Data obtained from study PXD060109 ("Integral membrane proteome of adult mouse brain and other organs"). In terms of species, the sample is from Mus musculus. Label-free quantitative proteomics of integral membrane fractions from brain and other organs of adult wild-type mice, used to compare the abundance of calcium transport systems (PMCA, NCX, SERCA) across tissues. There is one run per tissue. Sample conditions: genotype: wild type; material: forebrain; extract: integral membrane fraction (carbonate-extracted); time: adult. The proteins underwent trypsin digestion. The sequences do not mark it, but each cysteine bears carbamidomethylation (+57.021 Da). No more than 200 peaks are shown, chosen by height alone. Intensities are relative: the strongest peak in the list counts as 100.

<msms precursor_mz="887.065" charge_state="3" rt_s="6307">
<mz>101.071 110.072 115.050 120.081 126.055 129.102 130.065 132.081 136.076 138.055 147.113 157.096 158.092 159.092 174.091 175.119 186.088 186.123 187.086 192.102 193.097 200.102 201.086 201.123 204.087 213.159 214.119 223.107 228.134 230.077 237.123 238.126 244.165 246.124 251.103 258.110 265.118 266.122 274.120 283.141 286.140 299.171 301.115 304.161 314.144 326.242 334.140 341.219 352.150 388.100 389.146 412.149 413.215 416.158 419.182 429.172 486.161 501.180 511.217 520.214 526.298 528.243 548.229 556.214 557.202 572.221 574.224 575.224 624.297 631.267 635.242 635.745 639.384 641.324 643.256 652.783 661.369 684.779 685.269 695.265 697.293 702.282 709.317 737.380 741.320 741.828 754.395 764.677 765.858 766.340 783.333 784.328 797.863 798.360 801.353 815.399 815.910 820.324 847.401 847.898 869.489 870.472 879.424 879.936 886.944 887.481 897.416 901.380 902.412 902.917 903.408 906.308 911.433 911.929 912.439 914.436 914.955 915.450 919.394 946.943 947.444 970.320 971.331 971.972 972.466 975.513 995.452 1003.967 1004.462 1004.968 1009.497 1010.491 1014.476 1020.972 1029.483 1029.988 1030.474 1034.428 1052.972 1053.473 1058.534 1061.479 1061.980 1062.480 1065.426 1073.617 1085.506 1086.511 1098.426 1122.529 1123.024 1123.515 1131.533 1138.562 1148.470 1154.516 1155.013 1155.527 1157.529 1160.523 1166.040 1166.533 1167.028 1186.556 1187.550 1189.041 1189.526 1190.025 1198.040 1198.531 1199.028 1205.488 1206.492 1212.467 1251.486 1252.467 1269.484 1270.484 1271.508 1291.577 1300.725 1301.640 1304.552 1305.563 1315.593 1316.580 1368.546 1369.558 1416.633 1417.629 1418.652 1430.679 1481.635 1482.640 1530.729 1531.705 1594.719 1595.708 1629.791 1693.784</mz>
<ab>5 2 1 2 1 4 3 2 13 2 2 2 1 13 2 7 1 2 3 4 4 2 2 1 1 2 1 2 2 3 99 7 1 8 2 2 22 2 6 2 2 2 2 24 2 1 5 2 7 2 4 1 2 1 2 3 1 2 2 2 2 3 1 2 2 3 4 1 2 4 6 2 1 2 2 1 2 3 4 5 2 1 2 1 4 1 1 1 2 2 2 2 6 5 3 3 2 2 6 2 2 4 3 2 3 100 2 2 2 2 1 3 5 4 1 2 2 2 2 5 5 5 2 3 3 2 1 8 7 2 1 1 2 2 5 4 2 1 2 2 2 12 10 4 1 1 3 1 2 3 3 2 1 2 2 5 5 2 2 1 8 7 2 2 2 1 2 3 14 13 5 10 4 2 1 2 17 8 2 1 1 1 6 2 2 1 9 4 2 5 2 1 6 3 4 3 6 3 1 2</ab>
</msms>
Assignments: 175.119: y1; 304.161: y2; 548.229: y4; 695.265: y5; 970.320: y7; 1098.426: y8; 1212.467: y9; 1269.484: y10; 635.242: y10^2+; 1368.546: y11; 684.779: y11^2+; 1481.635: y12; 741.320: y12^2+; 1594.719: y13; 797.863: y13^2+; 1693.784: y14; 847.401: y14^2+; 911.433: y15^2+; 946.943: y16^2+; 1003.967: y17^2+; 1061.479: y18^2+; 1154.516: y19^2+; 1198.040: y20^2+; 265.118: b2; 352.150: b3; 158.092: y1-NH3; 631.267: y5-CH4SO; 1148.470: y9-CH4SO; 1205.488: y10-CH4SO; 1252.467: y10-NH3; 1304.552: y11-CH4SO; 652.783: y11-CH4SO^2+; 1417.629: y12-CH4SO; 709.317: y12-CH4SO^2+; 1530.729: y13-CH4SO; 1629.791: y14-CH4SO; 815.399: y14-CH4SO^2+; 879.424: y15-CH4SO^2+; 902.412: y15-H2O^2+; 971.972: y17-CH4SO^2+; 995.452: y17-NH3^2+; 1029.483: y18-CH4SO^2+; 1052.972: y18-NH3^2+; 1166.040: y20-CH4SO^2+; 1189.041: y20-H2O^2+; 1189.526: y20-NH3^2+; 334.140: b3-H2O; 520.214: b4-H2O; 820.324: b7-H2O; 237.123: a2; 129.102: internal VG-CO; 157.096: internal VG; 186.088: internal NA; 200.102: internal AQ; 213.159: internal VL; 223.107: internal YS-CO; 228.134: internal QV; 230.077: internal DN; 246.124: internal SW-CO; 251.103: internal YS; 274.120: internal SW; 299.171: internal AQV; 301.115: internal DNA; 314.144: internal NAQ; 326.242: internal VLL; 341.219: internal QVL; 389.146: internal SWD; 413.215: internal NAQV; 416.158: internal WDN; 429.172: internal DNAQ; 101.071: imm(Q); 136.076: imm(Y); 159.092: imm(W); 238.126: a2 M+1; 266.122: b2 M+1; 635.745: y10^2+ M+1; 741.828: y12^2+ M+1; 798.360: y13^2+ M+1; 847.898: y14^2+ M+1; 902.917: y15-H2O^2+ M+1; 911.929: y15^2+ M+1; 947.444: y16^2+ M+1; 971.331: y7 M+1; 972.466: y17-CH4SO^2+ M+1; 1004.462: y17^2+ M+1; 1004.968: y17^2+ M+2; 1029.988: y18-CH4SO^2+ M+1; 1053.473: y18-NH3^2+ M+1; 1061.980: y18^2+ M+1; 1062.480: y18^2+ M+2; 1155.013: y19^2+ M+1; 1166.533: y20-CH4SO^2+ M+1; 1167.028: y20-CH4SO^2+ M+2; 1190.025: y20-NH3^2+ M+1; 1198.531: y20^2+ M+1; 1199.028: y20^2+ M+2; 1206.492: y10-CH4SO M+1; 1270.484: y10 M+1; 1305.563: y11-CH4SO M+1; 1369.558: y11 M+1; 1482.640: y12 M+1
Rank 1: TYSWDNAQVLLVGNKCDM[Oxidation]EDER [0.99]
Intensity explained: 66% | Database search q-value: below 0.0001 | Organism: Mus musculus | Neutral mass: 2658.173 Da | Order taken from the database: T1-Y2, C16-D17, E19-D20